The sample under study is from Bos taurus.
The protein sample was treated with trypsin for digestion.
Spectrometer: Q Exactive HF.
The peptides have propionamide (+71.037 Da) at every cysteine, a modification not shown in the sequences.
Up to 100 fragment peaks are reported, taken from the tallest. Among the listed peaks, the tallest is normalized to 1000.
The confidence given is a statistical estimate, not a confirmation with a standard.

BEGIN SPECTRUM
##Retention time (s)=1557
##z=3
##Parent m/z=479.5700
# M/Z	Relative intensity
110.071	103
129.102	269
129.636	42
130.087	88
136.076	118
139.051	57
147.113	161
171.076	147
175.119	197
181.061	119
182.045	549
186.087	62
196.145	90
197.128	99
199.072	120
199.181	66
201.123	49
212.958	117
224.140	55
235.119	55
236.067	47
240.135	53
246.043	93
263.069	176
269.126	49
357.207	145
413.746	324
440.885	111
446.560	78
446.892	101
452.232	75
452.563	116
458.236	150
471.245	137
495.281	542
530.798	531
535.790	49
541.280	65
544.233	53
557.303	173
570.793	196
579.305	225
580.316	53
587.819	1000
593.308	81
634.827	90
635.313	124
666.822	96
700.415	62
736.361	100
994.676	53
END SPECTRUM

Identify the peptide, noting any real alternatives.
DM(+15.99)NAYIRPSPTR (almost certain)

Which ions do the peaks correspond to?
immonium Y (136.08); y1 (175.12); internal NA (186.09); b2-CH4SO (199.07); b2 (263.07); y6(2+) (357.21); y7(2+) (413.75); precursor-CH4SO(3+) (458.24); y8(2+) (495.28); y9(2+) (530.80); y5 (557.30); y10-NH3(2+) (579.31); y10(2+) (587.82)

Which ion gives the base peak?
The peak at m/z 587.819 is assigned to y10(2+), which represents the last 10 residues (NAYIRPSPTR), charge 2+.

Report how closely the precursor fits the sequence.
The m/z calculates to 479.5699, so the error is +0.3 ppm.